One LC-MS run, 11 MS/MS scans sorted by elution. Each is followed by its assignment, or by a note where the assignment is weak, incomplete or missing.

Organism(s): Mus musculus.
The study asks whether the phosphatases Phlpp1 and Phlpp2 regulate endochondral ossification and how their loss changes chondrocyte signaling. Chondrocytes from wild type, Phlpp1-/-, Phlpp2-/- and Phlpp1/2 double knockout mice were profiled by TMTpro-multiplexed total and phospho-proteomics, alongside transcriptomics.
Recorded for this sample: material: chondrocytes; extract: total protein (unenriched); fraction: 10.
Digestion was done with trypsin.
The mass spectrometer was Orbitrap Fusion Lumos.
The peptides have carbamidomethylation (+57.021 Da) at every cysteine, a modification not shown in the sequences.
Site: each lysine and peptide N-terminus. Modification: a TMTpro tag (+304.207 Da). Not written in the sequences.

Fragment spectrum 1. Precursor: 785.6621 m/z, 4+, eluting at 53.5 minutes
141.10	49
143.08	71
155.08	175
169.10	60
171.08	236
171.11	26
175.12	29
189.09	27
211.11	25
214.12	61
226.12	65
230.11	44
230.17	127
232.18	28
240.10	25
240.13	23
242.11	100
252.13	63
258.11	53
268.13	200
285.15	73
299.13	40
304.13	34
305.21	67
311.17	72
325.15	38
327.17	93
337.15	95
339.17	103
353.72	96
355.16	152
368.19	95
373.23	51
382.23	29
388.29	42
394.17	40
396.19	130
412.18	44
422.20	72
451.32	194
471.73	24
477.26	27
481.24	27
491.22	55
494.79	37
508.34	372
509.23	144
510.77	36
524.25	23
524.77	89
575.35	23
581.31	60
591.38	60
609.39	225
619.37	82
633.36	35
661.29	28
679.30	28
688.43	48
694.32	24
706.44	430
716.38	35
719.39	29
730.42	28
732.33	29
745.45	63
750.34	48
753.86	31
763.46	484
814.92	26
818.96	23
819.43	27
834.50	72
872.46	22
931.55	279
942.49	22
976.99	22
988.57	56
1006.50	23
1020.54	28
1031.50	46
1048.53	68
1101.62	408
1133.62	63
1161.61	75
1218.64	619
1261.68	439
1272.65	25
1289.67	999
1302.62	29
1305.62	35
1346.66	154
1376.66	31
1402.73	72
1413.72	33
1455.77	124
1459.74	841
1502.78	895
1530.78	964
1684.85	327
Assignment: GDRGETGALGAP[+15.9949]GAPGPP[+15.9949]GSP[+15.9949]GPAGPTGK
Match probability: 65%
Explained peaks:
451.32	y(1)+
508.34	y(2)+
609.39	y(3)+
706.44	y(4)+
353.72	y(4)++
763.46	y(5)+
382.23	y(5)++
834.50	y(6)+
931.55	y(7)+
988.57	y(8)+
494.79	y(8)++
1101.62	y(9)+
1455.77	y(13)+
477.26	b(2)+
633.36	b(3)+
1048.53	b(8)+
524.77	b(8)++
1161.61	b(9)+
581.31	b(9)++
1218.64	b(10)+
1289.67	b(11)+
1402.73	b(12)+
1459.74	b(13)+
1530.78	b(14)+
1684.85	b(16)+
591.38	y(3)-H2O+
688.43	y(4)-H2O+
745.45	y(5)-H2O+
373.23	y(5)-H2O++
719.39	y(13)-H2O++
1031.50	b(8)-NH3+
1272.65	b(11)-NH3+
1020.54	a(8)+
1133.62	a(9)+
1261.68	a(11)+
1502.78	a(14)+
141.10	int(AP-CO)
143.08	int(P[+15.9949]G-CO)
155.08	int(PG)
169.10	int(AP)
171.08	int(P[+15.9949]G)
171.11	int(LG)
211.11	int(PP[+15.9949])
226.12	int(GAP)
230.11	int(TGA)
240.10	int(P[+15.9949]GS-H2O)
242.11	int(GAP[+15.9949])
252.13	int(PGP)
258.11	int(P[+15.9949]GS)
268.13	int(GPP[+15.9949])
299.13	int(GAP[+15.9949]G)
325.15	int(GPP[+15.9949]G)
327.17	int(AGPT)
339.17	int(P[+15.9949]GAP)
355.16	int(PP[+15.9949]GS)
396.19	int(P[+15.9949]GAPG)
422.20	int(PGPP[+15.9949]G)
481.24	int(PAGPTG)
509.23	int(PGPP[+15.9949]GS)
305.21	cleaved tag

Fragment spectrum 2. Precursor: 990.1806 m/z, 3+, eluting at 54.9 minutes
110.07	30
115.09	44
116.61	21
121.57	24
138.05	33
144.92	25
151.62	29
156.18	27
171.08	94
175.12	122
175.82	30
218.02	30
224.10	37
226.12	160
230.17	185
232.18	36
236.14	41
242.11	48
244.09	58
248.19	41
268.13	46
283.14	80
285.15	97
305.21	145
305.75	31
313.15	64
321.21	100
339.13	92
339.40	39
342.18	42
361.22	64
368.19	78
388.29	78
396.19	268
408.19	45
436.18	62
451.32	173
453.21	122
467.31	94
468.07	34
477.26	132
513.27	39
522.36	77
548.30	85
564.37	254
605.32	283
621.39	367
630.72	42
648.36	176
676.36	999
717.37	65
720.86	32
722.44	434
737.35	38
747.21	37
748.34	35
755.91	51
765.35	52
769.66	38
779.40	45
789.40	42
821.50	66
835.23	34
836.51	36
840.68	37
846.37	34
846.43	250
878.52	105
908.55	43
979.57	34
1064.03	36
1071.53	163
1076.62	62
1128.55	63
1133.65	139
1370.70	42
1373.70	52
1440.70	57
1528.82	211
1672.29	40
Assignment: GDAGAP[+15.9949]GPQGPSGAP[+15.9949]GPQGPTGVTGP[+15.9949]K
Match probability: 70%
Explained peaks:
451.32	y(1)+
564.37	y(2)+
621.39	y(3)+
722.44	y(4)+
821.50	y(5)+
878.52	y(6)+
979.57	y(7)+
1076.62	y(8)+
1133.65	y(9)+
1528.82	y(13)+
477.26	b(2)+
548.30	b(3)+
605.32	b(4)+
676.36	b(5)+
789.40	b(6)+
846.43	b(7)+
1071.53	b(9)+
1128.55	b(10)+
1440.70	b(14)+
755.91	y(13)-H2O++
648.36	a(5)+
171.08	int(P[+15.9949]G)
226.12	int(PQ)
242.11	int(GAP[+15.9949])
244.09	int(DAG)
268.13	int(P[+15.9949]GP)
283.14	int(GPQ)
313.15	int(AGAP[+15.9949])
396.19	int(P[+15.9949]GPQ)
453.21	int(P[+15.9949]GPQG)
513.27	int(PTGVTG)
305.21	cleaved tag

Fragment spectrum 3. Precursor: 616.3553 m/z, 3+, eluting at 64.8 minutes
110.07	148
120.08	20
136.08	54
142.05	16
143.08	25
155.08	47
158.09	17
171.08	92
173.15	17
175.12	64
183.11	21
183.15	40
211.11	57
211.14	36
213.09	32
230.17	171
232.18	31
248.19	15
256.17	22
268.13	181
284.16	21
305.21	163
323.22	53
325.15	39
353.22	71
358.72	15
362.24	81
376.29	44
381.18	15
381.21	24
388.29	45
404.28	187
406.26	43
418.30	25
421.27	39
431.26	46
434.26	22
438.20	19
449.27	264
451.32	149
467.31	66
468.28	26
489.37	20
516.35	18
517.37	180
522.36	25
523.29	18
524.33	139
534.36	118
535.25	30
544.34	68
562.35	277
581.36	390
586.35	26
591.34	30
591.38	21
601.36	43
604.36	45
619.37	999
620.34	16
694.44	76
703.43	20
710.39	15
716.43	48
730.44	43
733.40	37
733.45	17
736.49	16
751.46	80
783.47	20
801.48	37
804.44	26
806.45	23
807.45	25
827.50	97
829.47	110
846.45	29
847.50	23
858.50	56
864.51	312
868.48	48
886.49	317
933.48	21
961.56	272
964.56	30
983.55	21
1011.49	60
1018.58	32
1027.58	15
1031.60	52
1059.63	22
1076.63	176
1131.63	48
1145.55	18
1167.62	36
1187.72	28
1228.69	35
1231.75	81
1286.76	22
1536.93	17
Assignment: unidentified

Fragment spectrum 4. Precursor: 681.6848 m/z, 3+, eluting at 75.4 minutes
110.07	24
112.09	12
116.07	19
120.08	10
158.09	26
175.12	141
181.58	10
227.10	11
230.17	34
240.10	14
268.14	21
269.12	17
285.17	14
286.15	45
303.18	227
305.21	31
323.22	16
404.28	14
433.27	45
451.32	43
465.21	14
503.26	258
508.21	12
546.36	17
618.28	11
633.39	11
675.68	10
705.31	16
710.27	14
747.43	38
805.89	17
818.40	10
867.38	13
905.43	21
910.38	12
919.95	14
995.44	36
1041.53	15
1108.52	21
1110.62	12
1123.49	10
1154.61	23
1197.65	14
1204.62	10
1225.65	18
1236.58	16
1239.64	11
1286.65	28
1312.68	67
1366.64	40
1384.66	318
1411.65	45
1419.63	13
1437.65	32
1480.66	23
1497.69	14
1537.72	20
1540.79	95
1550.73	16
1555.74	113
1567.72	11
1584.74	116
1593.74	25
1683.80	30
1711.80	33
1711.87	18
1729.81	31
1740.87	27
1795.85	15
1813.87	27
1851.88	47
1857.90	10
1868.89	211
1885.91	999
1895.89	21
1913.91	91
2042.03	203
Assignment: no reliable match

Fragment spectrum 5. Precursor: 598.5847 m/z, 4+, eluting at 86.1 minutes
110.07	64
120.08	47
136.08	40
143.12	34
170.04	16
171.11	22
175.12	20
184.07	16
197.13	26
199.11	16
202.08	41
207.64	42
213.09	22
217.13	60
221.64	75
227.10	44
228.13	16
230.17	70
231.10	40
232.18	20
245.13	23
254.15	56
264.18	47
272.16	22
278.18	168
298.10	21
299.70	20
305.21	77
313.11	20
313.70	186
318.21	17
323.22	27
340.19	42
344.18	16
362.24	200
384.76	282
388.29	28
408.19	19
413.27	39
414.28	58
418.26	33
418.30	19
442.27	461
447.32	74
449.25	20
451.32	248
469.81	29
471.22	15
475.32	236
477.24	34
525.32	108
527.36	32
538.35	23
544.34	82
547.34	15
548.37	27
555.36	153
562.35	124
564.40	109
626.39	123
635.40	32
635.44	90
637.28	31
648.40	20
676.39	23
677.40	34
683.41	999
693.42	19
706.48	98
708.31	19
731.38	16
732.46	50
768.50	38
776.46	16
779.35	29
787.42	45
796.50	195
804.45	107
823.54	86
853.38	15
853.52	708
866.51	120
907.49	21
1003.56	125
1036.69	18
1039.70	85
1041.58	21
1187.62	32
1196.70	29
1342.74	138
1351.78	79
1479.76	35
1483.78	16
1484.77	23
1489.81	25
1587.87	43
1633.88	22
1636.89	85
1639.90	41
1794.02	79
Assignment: GISNQPFPELHCAALK selected as M+1
Match probability: 99%
Molecular formula: C95[13C]14H174N24[15N]4O29S
Explained intensity: 29%
Bond coverage: 13 of 15
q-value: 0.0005
Stretches of unproven order: P8-L10
Explained peaks:
451.32	y(1)+
564.40	y(2)+
635.44	y(3)+
706.48	y(4)+
866.51	y(5)+
1003.56	y(6)+
1342.74	y(9)+
1489.81	y(10)+
362.24	b(1)+
475.32	b(2)+
562.35	b(3)+
676.39	b(4)+
804.45	b(5)+
544.34	b(3)-H2O+
787.42	b(5)-NH3+
447.32	a(2)+
648.40	a(4)+
776.46	a(5)+
340.19	int(PEL)
471.22	int(PFPE)
477.24	int(PELH)
637.28	int(PELHC)
708.31	int(PELHCA)
110.07	imm. H
120.08	imm. F
305.21	cleaved tag
677.40	b(4)+ M+1

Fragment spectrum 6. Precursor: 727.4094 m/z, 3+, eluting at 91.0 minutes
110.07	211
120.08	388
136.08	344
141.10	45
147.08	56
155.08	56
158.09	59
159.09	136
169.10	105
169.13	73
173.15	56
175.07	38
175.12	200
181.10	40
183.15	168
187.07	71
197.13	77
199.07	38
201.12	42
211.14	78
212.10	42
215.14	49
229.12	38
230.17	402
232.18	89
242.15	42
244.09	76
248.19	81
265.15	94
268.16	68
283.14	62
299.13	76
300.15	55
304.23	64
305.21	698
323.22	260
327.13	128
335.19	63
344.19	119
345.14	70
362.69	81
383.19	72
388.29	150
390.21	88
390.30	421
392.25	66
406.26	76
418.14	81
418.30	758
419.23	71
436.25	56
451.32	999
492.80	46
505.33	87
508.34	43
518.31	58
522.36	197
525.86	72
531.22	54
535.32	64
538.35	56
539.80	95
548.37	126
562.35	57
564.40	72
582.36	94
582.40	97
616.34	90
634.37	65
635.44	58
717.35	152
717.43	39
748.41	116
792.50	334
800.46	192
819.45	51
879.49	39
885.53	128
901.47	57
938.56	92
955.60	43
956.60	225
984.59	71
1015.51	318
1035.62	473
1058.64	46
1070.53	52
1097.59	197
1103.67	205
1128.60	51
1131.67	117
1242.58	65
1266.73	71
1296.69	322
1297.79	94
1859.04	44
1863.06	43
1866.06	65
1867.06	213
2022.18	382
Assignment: SHSALPALPVAIPGSAETR selected as M+2
Match probability: 55%
Explained peaks:
175.12	y(1)+
717.35	y(7)+
901.47	y(9)+
1097.59	y(11)+
392.25	b(1)+
616.34	b(3)+
344.19	b(4)++
800.46	b(5)+
158.09	y(1)-NH3+
335.19	b(4)-H2O++
879.49	b(6)-H2O+
110.07	imm. H
305.21	cleaved tag

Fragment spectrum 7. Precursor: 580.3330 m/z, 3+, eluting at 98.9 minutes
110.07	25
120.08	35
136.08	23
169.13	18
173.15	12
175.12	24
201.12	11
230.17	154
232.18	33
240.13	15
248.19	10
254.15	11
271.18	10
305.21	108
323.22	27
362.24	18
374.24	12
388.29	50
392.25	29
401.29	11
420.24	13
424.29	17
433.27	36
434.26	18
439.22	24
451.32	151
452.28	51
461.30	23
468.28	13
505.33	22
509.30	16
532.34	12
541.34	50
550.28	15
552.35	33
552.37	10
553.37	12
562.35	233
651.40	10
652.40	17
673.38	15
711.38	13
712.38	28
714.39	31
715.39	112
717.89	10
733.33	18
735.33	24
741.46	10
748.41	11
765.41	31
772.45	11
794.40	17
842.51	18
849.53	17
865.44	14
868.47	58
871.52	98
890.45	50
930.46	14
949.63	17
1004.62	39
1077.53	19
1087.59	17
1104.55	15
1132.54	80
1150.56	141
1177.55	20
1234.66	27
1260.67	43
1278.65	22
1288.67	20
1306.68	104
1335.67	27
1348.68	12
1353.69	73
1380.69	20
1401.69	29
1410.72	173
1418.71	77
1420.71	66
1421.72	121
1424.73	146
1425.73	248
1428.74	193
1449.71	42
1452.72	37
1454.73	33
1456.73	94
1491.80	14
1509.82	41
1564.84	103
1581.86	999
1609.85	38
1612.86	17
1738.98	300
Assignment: SLFTDVVAEK + a sodium ion in place of a proton (+21.982 Da) (site open)
Match probability: 40%
Explained peaks:
451.32	y(1)+
673.38	y(3)+
772.45	y(4)+
871.52	y(5)+
1087.59	y(7)+
1234.66	y(8)+
392.25	b(1)+
505.33	b(2)+
652.40	b(3)+
868.47	b(5)+
1288.67	b(9)+
1260.67	a(9)+
1738.98	prec+
120.08	imm. F
305.21	cleaved tag

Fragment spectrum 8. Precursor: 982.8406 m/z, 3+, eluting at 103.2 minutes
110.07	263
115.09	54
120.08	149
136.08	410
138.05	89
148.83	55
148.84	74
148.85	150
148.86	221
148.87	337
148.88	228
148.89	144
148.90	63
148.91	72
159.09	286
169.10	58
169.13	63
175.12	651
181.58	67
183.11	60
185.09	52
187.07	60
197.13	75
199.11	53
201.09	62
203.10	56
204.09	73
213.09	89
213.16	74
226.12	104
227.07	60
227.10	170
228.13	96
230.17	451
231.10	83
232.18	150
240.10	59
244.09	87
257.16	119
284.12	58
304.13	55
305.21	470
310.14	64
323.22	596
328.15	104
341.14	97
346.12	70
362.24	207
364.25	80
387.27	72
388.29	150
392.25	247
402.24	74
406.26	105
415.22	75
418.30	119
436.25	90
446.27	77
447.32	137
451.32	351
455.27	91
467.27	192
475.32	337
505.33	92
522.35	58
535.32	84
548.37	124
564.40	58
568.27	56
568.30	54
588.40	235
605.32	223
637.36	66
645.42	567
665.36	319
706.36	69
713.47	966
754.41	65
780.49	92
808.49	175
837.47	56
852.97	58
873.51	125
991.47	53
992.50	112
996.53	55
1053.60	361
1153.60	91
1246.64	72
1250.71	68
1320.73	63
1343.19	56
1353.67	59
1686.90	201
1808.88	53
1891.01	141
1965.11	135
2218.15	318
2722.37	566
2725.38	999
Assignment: SLCPETWPM[+15.9949]WAGRPQDGVAVLVR selected as M+1
Match probability: 45%
Competing matches: SLCPETWP[+15.9949]MWAGRPQDGVAVLVR selected as M+1 15%; SLCPETWPMW[+15.9949]AGRPQDGVAVLVR selected as M+1 15%; SLCPETW[+15.9949]PMWAGRPQDGVAVLVR selected as M+1 15%
The site of the modification is ambiguous.
Explained peaks, assuming the first:
175.12	y(1)+
387.27	y(3)+
713.47	y(7)+
1053.60	y(10)+
392.25	b(1)+
505.33	b(2)+
665.36	b(3)+
992.50	b(6)+
257.16	y(2)-NH3+
1320.73	y(13)-NH3+
364.25	a(1)+
637.36	a(3)+
228.13	int(GVA)
310.14	int(PET-H2O)
328.15	int(PET)
341.14	int(PQD)
568.27	int(PQDGVA)
159.09	imm. W
305.21	cleaved tag

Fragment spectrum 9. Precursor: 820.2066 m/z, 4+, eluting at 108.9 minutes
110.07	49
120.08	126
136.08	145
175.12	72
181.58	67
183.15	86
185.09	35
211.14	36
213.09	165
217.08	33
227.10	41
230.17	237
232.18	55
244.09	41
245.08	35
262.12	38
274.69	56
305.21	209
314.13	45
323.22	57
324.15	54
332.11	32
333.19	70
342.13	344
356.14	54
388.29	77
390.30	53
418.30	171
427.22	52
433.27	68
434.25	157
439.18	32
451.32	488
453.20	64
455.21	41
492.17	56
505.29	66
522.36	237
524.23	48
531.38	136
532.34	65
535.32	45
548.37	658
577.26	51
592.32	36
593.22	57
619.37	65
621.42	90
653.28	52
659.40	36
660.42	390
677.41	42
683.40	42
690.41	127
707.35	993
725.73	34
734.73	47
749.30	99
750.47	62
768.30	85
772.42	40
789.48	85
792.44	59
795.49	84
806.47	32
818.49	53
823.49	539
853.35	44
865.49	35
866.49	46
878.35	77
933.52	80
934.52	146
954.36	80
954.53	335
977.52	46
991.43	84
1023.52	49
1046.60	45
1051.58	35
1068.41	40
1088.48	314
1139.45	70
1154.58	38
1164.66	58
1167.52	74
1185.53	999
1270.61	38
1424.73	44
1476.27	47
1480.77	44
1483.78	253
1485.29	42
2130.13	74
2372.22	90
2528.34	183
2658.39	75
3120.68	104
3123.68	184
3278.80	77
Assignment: GAVSAVQQELDKESGALVDEVAK and a sodium ion in place of a proton (+21.982 Da), position not fixed by the fragments
Match probability: 40%
Explained peaks:
451.32	y(1)+
522.36	y(2)+
621.42	y(3)+
750.47	y(4)+
865.49	y(5)+
433.27	b(2)+
532.34	b(3)+
619.37	b(4)+
690.41	b(5)+
789.48	b(6)+
1424.73	b(11)+
2130.13	b(15)+
2528.34	b(19)+
305.21	cleaved tag

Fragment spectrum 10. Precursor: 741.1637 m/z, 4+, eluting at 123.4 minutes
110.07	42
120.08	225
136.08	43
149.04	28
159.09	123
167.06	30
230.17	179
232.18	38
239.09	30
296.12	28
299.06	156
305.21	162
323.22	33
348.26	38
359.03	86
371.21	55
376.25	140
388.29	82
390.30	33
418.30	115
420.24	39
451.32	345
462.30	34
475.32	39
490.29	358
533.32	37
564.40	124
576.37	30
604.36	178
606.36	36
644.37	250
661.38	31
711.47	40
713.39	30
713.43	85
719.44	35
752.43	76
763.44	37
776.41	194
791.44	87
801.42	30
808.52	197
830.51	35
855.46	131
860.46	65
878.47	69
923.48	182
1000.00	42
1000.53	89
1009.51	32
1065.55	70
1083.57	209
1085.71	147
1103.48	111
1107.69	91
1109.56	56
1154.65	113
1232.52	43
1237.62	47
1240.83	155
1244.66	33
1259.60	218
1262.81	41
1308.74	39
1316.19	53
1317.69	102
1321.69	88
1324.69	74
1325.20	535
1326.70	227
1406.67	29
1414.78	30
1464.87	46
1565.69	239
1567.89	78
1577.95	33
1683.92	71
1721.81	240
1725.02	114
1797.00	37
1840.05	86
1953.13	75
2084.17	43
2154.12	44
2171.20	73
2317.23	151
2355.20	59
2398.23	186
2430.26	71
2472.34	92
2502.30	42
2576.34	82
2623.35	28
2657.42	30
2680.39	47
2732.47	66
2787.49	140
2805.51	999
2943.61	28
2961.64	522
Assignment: ANPGFSMLDFLSDKPFIK + a sodium ion in place of a proton (+21.982 Da) (site open)
Match probability: 90%
Explained peaks:
451.32	y(1)+
564.40	y(2)+
711.47	y(3)+
808.52	y(4)+
1240.83	y(5)+
1464.87	y(7)+
1577.95	y(8)+
1725.02	y(9)+
1840.05	y(10)+
1953.13	y(11)+
2084.17	y(12)+
2171.20	y(13)+
2472.34	y(16)+
376.25	b(1)+
490.29	b(2)+
644.37	b(4)+
791.44	b(5)+
878.47	b(6)+
1009.51	b(7)+
1237.62	b(9)+
1721.81	b(13)+
2154.12	b(14)+
2398.23	b(16)+
860.46	b(6)-H2O+
348.26	a(1)+
462.30	a(2)+
763.44	a(5)+
2961.64	prec+
120.08	imm. F
305.21	cleaved tag

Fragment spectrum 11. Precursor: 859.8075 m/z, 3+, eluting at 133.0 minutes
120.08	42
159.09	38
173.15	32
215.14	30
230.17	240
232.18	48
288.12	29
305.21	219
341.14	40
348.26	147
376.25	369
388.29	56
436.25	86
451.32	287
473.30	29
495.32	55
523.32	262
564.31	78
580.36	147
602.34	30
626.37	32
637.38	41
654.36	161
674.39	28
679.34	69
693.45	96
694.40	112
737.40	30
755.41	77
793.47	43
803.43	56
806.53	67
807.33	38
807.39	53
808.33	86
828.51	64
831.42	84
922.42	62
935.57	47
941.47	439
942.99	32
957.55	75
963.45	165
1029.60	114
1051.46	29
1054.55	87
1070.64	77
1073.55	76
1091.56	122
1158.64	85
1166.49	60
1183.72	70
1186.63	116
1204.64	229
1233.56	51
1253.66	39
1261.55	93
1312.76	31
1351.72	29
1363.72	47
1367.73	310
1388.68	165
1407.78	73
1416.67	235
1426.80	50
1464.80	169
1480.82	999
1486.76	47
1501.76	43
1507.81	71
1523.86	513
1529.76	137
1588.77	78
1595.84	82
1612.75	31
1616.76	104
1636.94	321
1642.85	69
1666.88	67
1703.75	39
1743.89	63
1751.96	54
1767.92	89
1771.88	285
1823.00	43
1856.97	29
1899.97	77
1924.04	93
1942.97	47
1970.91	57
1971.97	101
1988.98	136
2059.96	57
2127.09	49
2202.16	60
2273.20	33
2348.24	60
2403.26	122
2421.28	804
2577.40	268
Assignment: AFMTADLPNELIELLEK and a sodium ion in place of a proton (+21.982 Da), position not fixed by the fragments
Match probability: 90%
Explained peaks:
451.32	y(1)+
580.36	y(2)+
693.45	y(3)+
806.53	y(4)+
957.55	y(5)+
1070.64	y(6)+
1183.72	y(7)+
1312.76	y(8)+
1426.80	y(9)+
1523.86	y(10)+
1636.94	y(11)+
1751.96	y(12)+
1823.00	y(13)+
1924.04	y(14)+
2202.16	y(16)+
376.25	b(1)+
523.32	b(2)+
654.36	b(3)+
755.41	b(4)+
941.47	b(6)+
1054.55	b(7)+
1771.88	b(13)+
2127.09	b(16)+
737.40	b(4)-H2O+
348.26	a(1)+
495.32	a(2)+
626.37	a(3)+
1743.89	a(13)+
2577.40	prec+
288.12	int(TAD)
341.14	int(PNE)
120.08	imm. F
305.21	cleaved tag